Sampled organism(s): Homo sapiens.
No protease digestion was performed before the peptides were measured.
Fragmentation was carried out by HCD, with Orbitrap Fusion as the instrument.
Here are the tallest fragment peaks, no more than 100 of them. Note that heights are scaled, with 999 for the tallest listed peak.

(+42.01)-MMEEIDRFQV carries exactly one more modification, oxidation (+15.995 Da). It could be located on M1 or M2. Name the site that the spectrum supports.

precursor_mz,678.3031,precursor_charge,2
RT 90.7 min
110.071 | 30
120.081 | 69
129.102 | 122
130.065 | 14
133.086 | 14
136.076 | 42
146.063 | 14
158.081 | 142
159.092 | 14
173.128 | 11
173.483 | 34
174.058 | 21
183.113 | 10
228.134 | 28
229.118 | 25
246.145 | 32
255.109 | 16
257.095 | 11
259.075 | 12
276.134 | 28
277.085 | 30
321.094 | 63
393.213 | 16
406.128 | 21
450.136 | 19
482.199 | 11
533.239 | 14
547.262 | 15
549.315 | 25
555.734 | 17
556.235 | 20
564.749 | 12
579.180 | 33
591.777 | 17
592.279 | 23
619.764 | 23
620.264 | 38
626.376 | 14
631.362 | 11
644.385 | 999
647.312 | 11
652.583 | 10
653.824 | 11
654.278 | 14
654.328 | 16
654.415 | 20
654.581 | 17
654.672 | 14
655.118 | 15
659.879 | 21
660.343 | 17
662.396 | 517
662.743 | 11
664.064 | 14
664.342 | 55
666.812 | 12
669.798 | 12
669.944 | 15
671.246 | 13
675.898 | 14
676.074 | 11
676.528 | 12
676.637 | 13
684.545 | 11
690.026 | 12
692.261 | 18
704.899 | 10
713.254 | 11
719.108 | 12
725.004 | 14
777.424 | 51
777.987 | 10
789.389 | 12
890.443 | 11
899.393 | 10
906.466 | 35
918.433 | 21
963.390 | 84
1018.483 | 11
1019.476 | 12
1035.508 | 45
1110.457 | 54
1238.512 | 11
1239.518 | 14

Fits M2, not M1: b1 at 174.058 and y9²⁺ at 591.777. Result: site M2, (+42.01)-MM(+15.99)EEIDRFQV.

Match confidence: confident
Annotation: 246.145 y2, 393.213 y3, 549.315 y4, 664.342 y5, 777.424 y6, 906.466 y7, 1035.508 y8, 591.777 y9²⁺, 174.058 b1, 321.094 b2, 450.136 b3, 579.180 b4, 692.261 b5, 963.390 b7, 482.199 b7²⁺, 1110.457 b8, 555.734 b8²⁺, 1238.512 b9, 619.764 b9²⁺, 228.134 y2-H2O, 229.118 y2-NH3, 647.312 y5-NH3, 1018.483 y8-NH3, 257.095 b2-CH4SO, 899.393 b7-CH4SO, 146.063 a1, 406.128 internal M(+15.99)EE, 547.262 internal DRFQ, 120.081 imm(F), 556.235 b8²⁺+i, 592.279 y9²⁺+i, 1239.518 b9+i